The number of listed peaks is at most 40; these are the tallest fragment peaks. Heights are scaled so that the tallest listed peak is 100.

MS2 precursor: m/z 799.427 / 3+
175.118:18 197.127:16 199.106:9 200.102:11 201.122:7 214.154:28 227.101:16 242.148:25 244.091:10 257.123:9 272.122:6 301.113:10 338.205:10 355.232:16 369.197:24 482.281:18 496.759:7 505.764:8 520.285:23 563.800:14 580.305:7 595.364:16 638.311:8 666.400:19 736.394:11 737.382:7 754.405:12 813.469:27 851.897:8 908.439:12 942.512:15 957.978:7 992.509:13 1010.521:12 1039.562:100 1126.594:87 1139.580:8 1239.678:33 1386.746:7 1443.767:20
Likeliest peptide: QLLQDGVAQGFISPEFALLGHR (99%)
Mods: none
Theoretical neutral mass: 2395.2648 Da
Share of listed intensity explained: 92%
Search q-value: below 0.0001
Protein: Peptidoglycan recognition protein 5 (pglyrp5, A0A671V1U8)
Position in protein: 124-145
Taxon: Sparus aurata
Precursor neutral mass: 2395.259 Da
Order taken from the database: Q1-L2, Q4-V7, A8-Q9, G20-H21
Annotation:
175.118 18 y1
197.127 16 none
199.106 9 int(PE-CO)
200.102 11 int(AQ)
201.122 7 int(IS)
214.154 28 a2
227.101 16 int(PE)
242.148 25 b2
244.091 10 int(QD)
257.123 9 int(AQG)
272.122 6 int(DGV)
301.113 10 int(QDG)
338.205 10 b3-NH3
355.232 16 b3
369.197 24 y3
482.281 18 y4
496.759 7 none
505.764 8 none
520.285 23 y9 2+
563.800 14 y10 2+
580.305 7 b5-H2O
595.364 16 y5
638.311 8 b6-NH3
666.400 19 y6
736.394 11 b7-H2O
737.382 7 b7-NH3
754.405 12 b7
813.469 27 y7
851.897 8 none
908.439 12 none
942.512 15 y8
957.978 7 none
992.509 13 b10-H2O
1010.521 12 b10
1039.562 100 y9
1126.594 87 y10
1139.580 8 b11-H2O
1239.678 33 y11
1386.746 7 y12
1443.767 20 y13

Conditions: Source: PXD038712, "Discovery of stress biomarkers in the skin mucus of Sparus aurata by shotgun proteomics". Sampled organism(s): Sparus aurata. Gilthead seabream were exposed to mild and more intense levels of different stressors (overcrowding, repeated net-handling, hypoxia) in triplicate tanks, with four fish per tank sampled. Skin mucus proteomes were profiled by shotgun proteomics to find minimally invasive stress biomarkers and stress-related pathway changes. Skin mucus diluted, solubilised with DTT/EDTA buffer, cleaned up with a 2D clean-up kit, SP3 preparation, trypsin/LysC digestion; nanoLC C18 (50 cm) on Q Exactive, positive DDA top-10 HCD. Conditions of this sample: material: skin mucus; treatment: hypoxia. Digestion protease: trypsin. Mass spectrometer: Q Exactive.